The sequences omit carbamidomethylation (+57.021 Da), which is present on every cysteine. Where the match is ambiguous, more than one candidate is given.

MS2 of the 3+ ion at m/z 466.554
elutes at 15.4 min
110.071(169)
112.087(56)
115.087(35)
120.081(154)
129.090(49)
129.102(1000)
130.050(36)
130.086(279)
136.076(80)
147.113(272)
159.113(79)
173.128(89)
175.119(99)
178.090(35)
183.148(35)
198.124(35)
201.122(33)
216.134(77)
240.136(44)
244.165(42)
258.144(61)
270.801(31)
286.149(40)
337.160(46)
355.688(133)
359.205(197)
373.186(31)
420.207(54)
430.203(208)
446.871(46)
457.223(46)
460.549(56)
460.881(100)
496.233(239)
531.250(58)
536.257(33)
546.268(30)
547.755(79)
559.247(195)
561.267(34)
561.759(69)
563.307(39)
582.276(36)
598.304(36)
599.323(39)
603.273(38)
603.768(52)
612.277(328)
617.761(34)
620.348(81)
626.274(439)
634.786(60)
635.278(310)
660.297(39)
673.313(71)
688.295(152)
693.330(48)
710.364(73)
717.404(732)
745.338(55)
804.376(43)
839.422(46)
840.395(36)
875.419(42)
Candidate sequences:
* RESGEEFRMEK	near certain, 99%
Modified residues: none
Chemical formula: C57H92N18O21S
Theoretical neutral mass: 1396.6405 Da
Neutral mass: 1396.640 Da
Fragment ions: 147.113: y1 | 563.307: y4 | 710.364: y5 | 355.688: y5^2 | 839.422: y6 | 420.207: y6^2 | 286.149: b2 | 373.186: b3 | 430.203: b4 | 559.247: b5 | 688.295: b6 | 496.233: b8^2 | 561.759: b9^2 | 626.274: b10^2 | 129.102: y1-H2O | 130.086: y1-NH3 | 258.144: y2-H2O | 546.268: y4-NH3 | 693.330: y5-NH3 | 547.755: y9-H2O^2 | 612.277: y10-H2O^2 | 178.090: b3-H2O^2 | 617.761: b10-NH3^2 | 531.250: a5 | 660.297: a6 | 460.549: prec-H2O^3 | 460.881: prec-NH3^3 | 112.087: immonium R-NH3 | 120.081: immonium F

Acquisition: Species listed for the study: Homo sapiens and Mus musculus. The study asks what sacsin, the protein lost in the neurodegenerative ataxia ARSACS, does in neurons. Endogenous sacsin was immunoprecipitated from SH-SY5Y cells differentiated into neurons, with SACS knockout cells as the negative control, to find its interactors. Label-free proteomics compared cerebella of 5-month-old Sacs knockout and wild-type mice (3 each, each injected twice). Conditions of this sample: strain: C57BL/6; material: cerebellum; genotype: Sacs knockout; extract: whole tissue lysate (8 M urea); method: Orbitrap Exploris 480. Digestion enzyme: trypsin. Fragmented by HCD.